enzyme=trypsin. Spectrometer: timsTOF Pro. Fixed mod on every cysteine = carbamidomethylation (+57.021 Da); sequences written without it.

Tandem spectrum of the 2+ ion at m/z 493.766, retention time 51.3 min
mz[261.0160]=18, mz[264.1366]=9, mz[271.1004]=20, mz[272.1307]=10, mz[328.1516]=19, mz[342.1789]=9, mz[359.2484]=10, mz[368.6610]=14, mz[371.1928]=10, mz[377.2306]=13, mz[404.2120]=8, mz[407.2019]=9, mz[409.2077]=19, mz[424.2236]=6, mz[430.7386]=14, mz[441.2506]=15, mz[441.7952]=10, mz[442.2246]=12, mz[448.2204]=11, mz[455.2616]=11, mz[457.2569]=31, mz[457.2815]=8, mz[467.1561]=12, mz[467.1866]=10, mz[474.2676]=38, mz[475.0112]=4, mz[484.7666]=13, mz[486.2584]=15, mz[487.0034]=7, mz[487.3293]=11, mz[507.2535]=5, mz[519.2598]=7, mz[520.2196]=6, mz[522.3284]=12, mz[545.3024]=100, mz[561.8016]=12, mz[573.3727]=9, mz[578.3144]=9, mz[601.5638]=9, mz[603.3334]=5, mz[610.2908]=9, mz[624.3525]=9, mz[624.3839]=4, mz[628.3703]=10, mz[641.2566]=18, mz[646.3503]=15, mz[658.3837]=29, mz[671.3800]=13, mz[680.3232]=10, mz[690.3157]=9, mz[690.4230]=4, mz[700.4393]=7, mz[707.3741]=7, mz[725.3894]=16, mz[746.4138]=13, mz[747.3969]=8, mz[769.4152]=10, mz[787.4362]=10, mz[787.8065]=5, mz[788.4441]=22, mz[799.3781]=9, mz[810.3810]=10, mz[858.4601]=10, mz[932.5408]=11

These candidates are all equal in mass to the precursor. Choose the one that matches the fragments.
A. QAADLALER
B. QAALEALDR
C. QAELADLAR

C, QAELADLAR. Matches among the b and y ions: 2 for A, 3 for B and 6 for C.

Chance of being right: 0.99
Peak labels:
ion	m/z
int(ADLA)	371.1928
b4-H2O	424.2236
b4	442.2246
y4	474.2676
precursor-H2O²⁺	484.7666
y5	545.3024
b6-H2O	610.2908
y6	658.3837
y7-H2O	769.4152
y7	787.4362
y8	858.4601